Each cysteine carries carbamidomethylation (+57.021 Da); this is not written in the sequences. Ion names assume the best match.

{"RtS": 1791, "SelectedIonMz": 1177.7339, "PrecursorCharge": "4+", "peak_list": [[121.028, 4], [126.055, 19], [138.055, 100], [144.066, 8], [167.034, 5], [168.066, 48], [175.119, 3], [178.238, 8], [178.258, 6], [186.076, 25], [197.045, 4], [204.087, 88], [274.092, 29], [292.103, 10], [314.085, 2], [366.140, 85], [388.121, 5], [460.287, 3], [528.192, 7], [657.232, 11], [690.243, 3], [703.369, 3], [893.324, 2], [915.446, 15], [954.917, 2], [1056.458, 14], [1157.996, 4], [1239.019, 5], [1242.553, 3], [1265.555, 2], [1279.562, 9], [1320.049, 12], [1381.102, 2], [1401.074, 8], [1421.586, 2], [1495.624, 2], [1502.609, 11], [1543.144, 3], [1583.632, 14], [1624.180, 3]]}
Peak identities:
HexNAc fragment	138.055
HexNAc fragment	144.066
HexNAc-2H2O	168.066
y1	175.119
HexNAc-H2O	186.076
HexNAc	204.087
HexHexNAc	366.140
y4	460.287
Hex2HexNAc	528.192
y6	703.369
y8	915.446
Y1 2+	1279.562
Y2 2+	1381.102
y13	1495.624
Y4 2+	1543.144
Y5 2+	1624.180
Best hit: GLTFQQNASSM(+15.99)CVPDQDTAIR plus an N-glycan near 2353 Da; its composition is open (0.90)

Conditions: organism=Homo sapiens. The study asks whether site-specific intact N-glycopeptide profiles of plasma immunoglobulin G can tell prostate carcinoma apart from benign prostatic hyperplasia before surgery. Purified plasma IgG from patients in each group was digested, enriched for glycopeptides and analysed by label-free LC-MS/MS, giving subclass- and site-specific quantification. Sample conditions: material: blood plasma, purified IgG; clinical group: prostate carcinoma; extract: HILIC N-glycopeptide enrichment. The proteins had been digested by trypsin. Instrument: Orbitrap Fusion Lumos, HCD.